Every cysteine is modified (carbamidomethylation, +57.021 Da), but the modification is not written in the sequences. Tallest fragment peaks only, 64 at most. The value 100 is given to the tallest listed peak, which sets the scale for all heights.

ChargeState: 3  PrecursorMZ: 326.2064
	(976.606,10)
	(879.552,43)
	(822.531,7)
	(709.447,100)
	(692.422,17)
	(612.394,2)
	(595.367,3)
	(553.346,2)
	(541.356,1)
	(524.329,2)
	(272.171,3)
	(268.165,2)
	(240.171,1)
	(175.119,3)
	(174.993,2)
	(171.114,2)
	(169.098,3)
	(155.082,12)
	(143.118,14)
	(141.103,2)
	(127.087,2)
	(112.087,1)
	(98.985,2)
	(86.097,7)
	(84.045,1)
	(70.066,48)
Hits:
- PGIPALRPR (prob. 0.99)
Formula: C44H77N15O10; Theoretical neutral mass: 975.5978 Da; Share of listed intensity explained: 97%; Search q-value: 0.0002; Protein's organism: Verticillium dahliae; Measured neutral mass: 975.597 Da; Order not fixed by the main ion series: L6-R7
Interpreted peaks: 709.447 y6, 70.066 imm(P), 879.552 y8, 692.422 y6-NH3, 143.118 internal-GI-CO, 155.082 b2, 976.606 parent, 86.097 imm(L/I), 822.531 y7, 595.367 y5-NH3, 272.171 y2, 175.119 y1, 169.098 internal-PA, 127.087 a2, 524.329 y4-NH3, 612.394 y5, 171.114 internal-GI, 141.103 internal-PA-CO, 268.165 b3, 112.087 imm(R-NH3), 541.356 y4, 240.171 a3

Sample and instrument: This sample is of Verticillium dahliae JR2 origin. Conditions of this sample: strain: JR2; material: mycelium; medium: simulated xylem medium; time: 2 days; extract: GFP pull-down eluate. The proteins were cleaved with trypsin. Acquired on Q Exactive HF. Processing: isotope clusters collapsed and converted to charge 1; other peaks left as measured.